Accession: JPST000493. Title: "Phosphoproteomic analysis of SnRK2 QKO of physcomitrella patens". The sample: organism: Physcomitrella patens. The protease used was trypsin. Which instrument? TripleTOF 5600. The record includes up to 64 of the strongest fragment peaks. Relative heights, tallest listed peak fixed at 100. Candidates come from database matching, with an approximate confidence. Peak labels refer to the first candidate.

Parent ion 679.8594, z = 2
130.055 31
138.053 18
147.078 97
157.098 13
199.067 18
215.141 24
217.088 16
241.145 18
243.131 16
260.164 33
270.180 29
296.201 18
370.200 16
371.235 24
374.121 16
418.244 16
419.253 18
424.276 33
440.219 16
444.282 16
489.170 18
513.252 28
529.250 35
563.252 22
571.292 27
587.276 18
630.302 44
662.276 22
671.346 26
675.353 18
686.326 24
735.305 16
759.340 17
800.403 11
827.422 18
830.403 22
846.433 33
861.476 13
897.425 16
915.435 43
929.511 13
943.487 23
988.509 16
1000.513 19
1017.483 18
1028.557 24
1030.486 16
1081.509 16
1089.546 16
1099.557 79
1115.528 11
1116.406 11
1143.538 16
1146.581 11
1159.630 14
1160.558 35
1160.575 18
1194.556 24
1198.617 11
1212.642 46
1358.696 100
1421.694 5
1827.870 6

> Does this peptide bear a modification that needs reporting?
None.

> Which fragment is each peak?
147.078 (y1 +Q) | 260.164 (y2 +I) | 444.282 (y4 +LA) | 988.509 (y9) | 1089.546 (y10 +T) | 157.098 (b2 +GV) | 270.180 (b3 +I) | 371.235 (b4 +T) | 686.326 (b7 +AED) | 915.435 (b9 +TQ) | 1099.557 (b11 +LA) | 1212.642 (b12 +I) | 243.131 (y2-NH3) | 897.425 (b9-H2O) | 671.346 (p-NH3++)

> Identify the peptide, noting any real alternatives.
  GVITAEDTQLAIQ (0.98)

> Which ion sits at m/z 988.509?
Peak m/z 988.509 -> y9: the last 9 residues (AEDTQLAIQ), charge 1+.